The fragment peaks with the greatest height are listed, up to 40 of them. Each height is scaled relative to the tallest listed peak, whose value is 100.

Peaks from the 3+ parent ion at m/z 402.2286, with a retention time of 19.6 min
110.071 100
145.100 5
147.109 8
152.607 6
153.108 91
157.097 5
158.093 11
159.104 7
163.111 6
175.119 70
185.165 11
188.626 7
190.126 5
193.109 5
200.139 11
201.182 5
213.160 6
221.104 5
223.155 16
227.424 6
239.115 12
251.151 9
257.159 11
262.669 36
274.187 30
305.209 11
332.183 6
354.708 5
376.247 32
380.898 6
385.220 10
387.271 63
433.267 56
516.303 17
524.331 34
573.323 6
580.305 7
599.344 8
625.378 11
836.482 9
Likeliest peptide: (itraq8)-AGM(ox)THIVR (99%)
Modifications: an iTRAQ 8-plex tag on the N-terminus and oxidation on M3; Chemical formula: C44[13C]7H89N16[15N]O14S; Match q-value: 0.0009; Order not fixed by the main ion series: none
Fragment assignments: 110.07 imm H, 175.12 y1+, 387.27 y3+, 433.27 b2+, 262.67 y4++, 524.33 y4+, 376.25 b1+, 274.19 y2+, 223.16 internal HI-CO, 239.12 internal TH, 185.17 internal IV-CO, 158.09 y1-NH3+, 257.16 y2-NH3+, 625.38 y5+, 251.15 internal HI, 580.31 b3+, 213.16 internal IV, 380.90 parent-CH4SO+++, 221.10 internal TH-H2O

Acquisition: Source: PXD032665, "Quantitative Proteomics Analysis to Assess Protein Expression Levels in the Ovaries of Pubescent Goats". This one is from Capra hircus. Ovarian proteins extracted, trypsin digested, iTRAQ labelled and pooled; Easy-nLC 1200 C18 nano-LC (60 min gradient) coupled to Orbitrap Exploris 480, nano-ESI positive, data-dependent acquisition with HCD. Conditions of this sample: strain: Anhui white goat; material: ovary; itraq mix: prepubertal and pubertal ovaries. For digestion, trypsin was used.